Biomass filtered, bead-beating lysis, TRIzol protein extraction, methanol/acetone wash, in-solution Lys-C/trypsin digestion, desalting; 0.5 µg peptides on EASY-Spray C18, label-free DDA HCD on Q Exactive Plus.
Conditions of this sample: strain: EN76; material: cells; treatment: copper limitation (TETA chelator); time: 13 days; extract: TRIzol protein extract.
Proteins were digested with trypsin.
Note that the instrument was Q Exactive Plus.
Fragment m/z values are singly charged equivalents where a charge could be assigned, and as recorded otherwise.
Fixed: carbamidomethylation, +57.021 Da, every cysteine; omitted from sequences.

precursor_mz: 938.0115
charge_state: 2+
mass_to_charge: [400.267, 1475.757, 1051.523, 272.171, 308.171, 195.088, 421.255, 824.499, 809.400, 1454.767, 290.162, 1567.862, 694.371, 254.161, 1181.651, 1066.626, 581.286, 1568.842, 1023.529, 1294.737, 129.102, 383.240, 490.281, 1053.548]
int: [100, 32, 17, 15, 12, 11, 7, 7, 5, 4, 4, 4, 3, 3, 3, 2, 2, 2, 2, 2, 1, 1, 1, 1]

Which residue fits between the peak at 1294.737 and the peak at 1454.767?
The gap equals 160.030 and corresponds to cysteine (C) with carbamidomethylation, which has a residue mass of 160.031.

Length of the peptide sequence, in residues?
Length: 16 residues.

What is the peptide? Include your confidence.
1) HGILCIDELPVLDPRK (99%)

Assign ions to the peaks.
400.267 y3 | 1475.757 b13 | 1051.523 b9 | 308.171 b3 | 195.088 b2 | 421.255 b4 | 824.499 y7 | 809.400 b7 | 1454.767 y12 | 290.162 b3-H2O | 1567.862 y13 | 694.371 b6 | 254.161 internal PR | 1181.651 y10 | 1066.626 y9 | 581.286 b5 | 1023.529 a9 | 1294.737 y11 | 129.102 y1-H2O | 383.240 y3-NH3

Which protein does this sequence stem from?
Putative Mg-chelatase subunit (NVIE_008220, A0A060HIB4), residues 238 to 253.

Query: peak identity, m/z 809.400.
Ion b7 is the peak at m/z 809.400: the first 7 residues (HGILCID), charge 1+.

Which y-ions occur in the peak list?
y3, y7, y9, y10, y11, y12 and y13.

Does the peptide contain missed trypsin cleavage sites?
No cut occurred after R15, so the count is 1.